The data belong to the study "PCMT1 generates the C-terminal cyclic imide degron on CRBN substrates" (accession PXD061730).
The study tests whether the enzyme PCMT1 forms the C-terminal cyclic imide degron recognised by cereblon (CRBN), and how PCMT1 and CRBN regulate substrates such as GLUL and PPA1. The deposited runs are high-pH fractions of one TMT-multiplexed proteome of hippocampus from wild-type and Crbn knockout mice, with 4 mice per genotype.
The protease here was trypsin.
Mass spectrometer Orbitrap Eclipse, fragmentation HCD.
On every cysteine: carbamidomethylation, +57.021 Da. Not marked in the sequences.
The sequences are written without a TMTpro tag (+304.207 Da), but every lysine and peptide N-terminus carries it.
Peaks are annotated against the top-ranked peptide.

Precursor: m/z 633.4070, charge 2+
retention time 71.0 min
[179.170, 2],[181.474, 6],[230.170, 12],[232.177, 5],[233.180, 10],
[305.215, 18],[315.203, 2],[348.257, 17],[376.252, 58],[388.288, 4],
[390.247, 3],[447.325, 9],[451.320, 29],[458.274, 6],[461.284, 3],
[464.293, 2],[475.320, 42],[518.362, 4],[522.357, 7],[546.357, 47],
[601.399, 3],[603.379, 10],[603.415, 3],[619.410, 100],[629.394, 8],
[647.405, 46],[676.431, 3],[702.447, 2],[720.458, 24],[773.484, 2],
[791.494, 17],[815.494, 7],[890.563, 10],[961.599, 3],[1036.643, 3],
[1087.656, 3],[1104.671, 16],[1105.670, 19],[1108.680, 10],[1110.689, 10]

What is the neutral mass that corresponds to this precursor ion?
That works out to 1264.799 Da: (m/z − 1.00728) × 2.

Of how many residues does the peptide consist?
The peptide has 7 residues.

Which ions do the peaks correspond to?
451.320 -> y1 +K, 522.357 -> y2 +A, 619.410 -> y3 +P, 720.458 -> y4 +T, 791.494 -> y5 +A, 890.563 -> y6 +V, 376.252 -> b1 +A, 475.320 -> b2 +V, 546.357 -> b3 +A, 647.405 -> b4 +T, 815.494 -> b6 +PA, 601.399 -> y3-H2O, 702.447 -> y4-H2O, 773.484 -> y5-H2O, 629.394 -> b4-H2O, 348.257 -> a1, 447.325 -> a2, 518.362 -> a3, 305.215 -> intact tag

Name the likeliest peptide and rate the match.
AVATPAK [99%]